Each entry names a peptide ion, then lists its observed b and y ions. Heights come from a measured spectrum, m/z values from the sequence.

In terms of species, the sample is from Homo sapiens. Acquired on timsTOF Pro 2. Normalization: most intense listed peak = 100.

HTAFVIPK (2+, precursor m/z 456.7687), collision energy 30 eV
239.114 33 b2
244.166 50 y2
310.151 70 b3
357.250 34 y3
456.318 11 y4
457.219 82 b4
556.288 79 b5
669.372 100 b6
674.424 30 y6
766.425 19 b7
775.471 17 y7

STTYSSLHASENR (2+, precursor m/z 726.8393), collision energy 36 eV
289.162 69 y2
418.204 48 y3
453.198 23 b4
505.237 63 y4
540.230 61 b5
576.274 100 y5
627.262 41 b6
713.333 78 y6
826.417 32 y7
877.405 43 b8
913.449 73 y8
948.442 36 b9
1000.481 11 y9
1264.592 10 y11

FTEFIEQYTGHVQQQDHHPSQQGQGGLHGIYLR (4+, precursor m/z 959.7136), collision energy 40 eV
378.166 76 b3
379.719 100 y6++
525.234 75 b4
621.372 17 y5
638.318 17 b5
767.361 37 b6
805.924 78 y15++
1000.496 17 y18++
1058.483 17 b8
1113.504 59 b18++